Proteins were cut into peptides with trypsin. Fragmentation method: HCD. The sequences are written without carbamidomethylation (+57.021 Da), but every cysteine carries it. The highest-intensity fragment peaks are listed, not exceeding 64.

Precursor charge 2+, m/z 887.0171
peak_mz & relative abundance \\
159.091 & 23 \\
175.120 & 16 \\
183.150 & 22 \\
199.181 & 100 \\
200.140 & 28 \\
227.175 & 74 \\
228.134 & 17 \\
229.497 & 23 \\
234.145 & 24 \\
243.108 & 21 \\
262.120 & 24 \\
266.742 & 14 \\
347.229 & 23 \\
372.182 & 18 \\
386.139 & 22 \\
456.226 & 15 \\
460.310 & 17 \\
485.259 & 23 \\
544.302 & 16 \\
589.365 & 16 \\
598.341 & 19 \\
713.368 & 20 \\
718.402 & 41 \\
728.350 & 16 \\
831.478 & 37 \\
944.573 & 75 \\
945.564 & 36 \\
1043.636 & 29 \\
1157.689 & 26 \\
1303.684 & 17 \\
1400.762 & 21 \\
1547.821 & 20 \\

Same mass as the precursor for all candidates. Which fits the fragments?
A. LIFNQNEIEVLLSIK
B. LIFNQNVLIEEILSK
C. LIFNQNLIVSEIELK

LIFNQNVLIEEILSK, listed as B.

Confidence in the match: 99%
Fragment matches:
199.181 → a2
227.175 → b2
234.145 → y2
243.108 → int NQ
262.120 → int FN
347.229 → y3
460.310 → y4
485.259 → int LIEE
589.365 → y5
598.341 → b5-H2O
713.368 → b6-NH3
718.402 → y6
831.478 → y7
944.573 → y8
1043.636 → y9
1157.689 → y10